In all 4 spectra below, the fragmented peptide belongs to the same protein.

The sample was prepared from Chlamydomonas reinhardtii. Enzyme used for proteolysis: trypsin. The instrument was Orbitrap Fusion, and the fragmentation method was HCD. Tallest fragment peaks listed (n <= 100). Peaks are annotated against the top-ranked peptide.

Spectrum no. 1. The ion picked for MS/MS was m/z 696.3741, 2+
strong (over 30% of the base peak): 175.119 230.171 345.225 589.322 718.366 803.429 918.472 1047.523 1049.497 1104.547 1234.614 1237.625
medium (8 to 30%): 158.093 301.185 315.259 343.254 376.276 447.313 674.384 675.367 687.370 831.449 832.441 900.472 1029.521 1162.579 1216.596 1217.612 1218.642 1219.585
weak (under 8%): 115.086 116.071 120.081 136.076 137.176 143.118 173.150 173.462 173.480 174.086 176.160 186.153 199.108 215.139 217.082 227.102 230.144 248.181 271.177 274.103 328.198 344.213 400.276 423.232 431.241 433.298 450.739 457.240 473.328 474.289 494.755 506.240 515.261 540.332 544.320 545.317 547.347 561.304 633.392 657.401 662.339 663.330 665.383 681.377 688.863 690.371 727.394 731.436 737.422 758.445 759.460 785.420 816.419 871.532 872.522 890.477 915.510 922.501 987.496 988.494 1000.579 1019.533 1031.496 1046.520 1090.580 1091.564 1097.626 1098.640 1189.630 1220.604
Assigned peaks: 175.119 y(1)+, 345.225 y(3)+, 561.304 y(5)+, 674.384 y(6)+, 803.429 y(7)+, 1049.497 y(9)+, 343.254 b(1)+, 589.322 b(3)+, 718.366 b(4)+, 831.449 b(5)+, 1047.523 b(7)+, 1104.547 b(8)+, 158.093 y(1)-NH3+, 271.177 y(2)-NH3+, 328.198 y(3)-NH3+, 457.240 y(4)-NH3+, 785.420 y(7)-H2O+, 900.472 b(6)-H2O+, 1029.521 b(7)-H2O+, 315.259 a(1)+, 690.371 a(4)+, 1019.533 a(7)+, 687.370 prec-H2O++, 217.082 SE internal, 274.103 SEG internal, 230.171 whole tag
Ranked matches:
1) [TMT6plex]-IMDELSEGLR (confidence 99%)

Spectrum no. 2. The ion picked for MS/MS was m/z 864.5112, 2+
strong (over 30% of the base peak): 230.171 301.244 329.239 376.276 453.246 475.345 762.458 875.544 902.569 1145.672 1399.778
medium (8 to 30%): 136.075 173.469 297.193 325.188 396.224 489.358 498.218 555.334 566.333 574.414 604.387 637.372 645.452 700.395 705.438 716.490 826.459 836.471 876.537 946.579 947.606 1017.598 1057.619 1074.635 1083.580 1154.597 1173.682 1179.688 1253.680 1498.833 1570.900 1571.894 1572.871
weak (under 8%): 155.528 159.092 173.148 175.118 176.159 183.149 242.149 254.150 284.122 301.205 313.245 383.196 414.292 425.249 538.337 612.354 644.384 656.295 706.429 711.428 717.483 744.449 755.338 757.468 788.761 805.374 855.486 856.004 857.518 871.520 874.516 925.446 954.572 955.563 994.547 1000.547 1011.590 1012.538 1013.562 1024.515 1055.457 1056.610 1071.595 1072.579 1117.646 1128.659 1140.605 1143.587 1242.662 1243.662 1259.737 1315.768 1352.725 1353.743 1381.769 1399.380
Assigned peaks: 376.276 y(1)+, 475.345 y(2)+, 574.414 y(3)+, 645.452 y(4)+, 716.490 y(5)+, 902.569 y(6)+, 1017.598 y(7)+, 1173.682 y(9)+, 1399.778 y(11)+, 700.395 y(11)++, 329.239 b(1)+, 555.334 b(3)+, 612.354 b(4)+, 711.428 b(5)+, 826.459 b(6)+, 1012.538 b(7)+, 1083.580 b(8)+, 1154.597 b(9)+, 1253.680 b(10)+, 1352.725 b(11)+, 1381.769 y(11)-H2O+, 301.244 a(1)+, 856.004 prec-NH3++, 242.149 AAV internal, 383.196 PEGV internal, 498.218 PEGVD internal, 159.092 imm. W, 230.171 whole tag
Ranked matches:
1) [TMT6plex]-VPEGVDWAAVVK[TMT6plex] (confidence 99%)

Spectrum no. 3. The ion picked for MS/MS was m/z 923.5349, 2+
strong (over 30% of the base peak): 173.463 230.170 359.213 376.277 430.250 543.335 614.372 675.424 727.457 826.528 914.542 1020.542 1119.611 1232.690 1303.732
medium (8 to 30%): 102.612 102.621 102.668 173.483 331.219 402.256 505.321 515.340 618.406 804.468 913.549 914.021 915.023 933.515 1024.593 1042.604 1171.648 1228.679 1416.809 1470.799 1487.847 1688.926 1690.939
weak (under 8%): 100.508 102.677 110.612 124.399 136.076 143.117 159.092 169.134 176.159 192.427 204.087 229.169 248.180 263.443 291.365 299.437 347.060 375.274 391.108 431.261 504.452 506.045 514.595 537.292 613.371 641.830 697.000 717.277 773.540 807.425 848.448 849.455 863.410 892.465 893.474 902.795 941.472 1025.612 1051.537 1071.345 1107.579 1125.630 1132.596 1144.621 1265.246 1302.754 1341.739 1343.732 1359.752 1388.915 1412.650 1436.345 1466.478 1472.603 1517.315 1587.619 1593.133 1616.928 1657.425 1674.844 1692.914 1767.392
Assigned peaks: 376.277 y(1)+, 505.321 y(2)+, 618.406 y(3)+, 675.424 y(4)+, 804.468 y(5)+, 933.515 y(6)+, 1020.542 y(7)+, 1119.611 y(8)+, 1232.690 y(9)+, 1303.732 y(10)+, 1416.809 y(11)+, 1487.847 y(12)+, 359.213 b(1)+, 430.250 b(2)+, 543.335 b(3)+, 614.372 b(4)+, 727.457 b(5)+, 826.528 b(6)+, 913.549 b(7)+, 1042.604 b(8)+, 1171.648 b(9)+, 1228.679 b(10)+, 1341.739 b(11)+, 1470.799 b(12)+, 1024.593 b(8)-H2O+, 331.219 a(1)+, 402.256 a(2)+, 515.340 a(3)+, 914.542 prec-H2O++, 915.023 prec-NH3++, 230.170 whole tag
Ranked matches:
1) [TMT6plex]-EALAIVSEEGLEK[TMT6plex] (confidence 99%)

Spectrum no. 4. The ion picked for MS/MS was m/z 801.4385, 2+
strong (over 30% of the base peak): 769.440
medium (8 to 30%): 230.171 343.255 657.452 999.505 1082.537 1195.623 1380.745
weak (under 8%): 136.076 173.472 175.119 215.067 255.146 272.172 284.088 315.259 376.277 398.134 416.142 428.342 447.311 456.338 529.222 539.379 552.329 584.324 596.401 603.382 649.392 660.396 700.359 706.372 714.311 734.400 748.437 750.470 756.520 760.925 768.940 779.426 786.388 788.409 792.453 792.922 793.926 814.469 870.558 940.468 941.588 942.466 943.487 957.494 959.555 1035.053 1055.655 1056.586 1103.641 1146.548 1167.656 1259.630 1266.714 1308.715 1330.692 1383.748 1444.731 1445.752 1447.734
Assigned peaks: 175.119 y(1)+, 272.172 y(2)+, 788.409 y(7)+, 942.466 y(9)+, 999.505 y(10)+, 1146.548 y(11)+, 1259.630 y(12)+, 343.255 b(1)+, 456.338 b(2)+, 603.382 b(3)+, 660.396 b(4)+, 814.469 b(6)+, 1167.656 b(10)+, 1330.692 b(11)+, 255.146 y(2)-NH3+, 1082.537 y(11)-CH4SO+, 1195.623 y(12)-CH4SO+, 539.379 b(3)-CH4SO+, 596.401 b(4)-CH4SO+, 750.470 b(6)-CH4SO+, 1103.641 b(10)-CH4SO+, 1266.714 b(11)-CH4SO+, 315.259 a(1)+, 428.342 a(2)+, 769.440 prec-CH4SO++, 792.922 prec-NH3++, 136.076 imm. Y, 230.171 whole tag
Ranked matches:
1) [TMT6plex]-LLM[Oxidation]GPGPANAYPR (confidence 99%)

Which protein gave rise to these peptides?
alanine--glyoxylate transaminase (CHLRE_06g294650v5, A8JFJ2).

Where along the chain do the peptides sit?
LLMGPGPANAYPR (57-69), IMDELSEGLR (89-98), EALAIVSEEGLEK (306-318), VPEGVDWAAVVK (358-369).

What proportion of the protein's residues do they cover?
Coverage = 48/422 residues = 11%.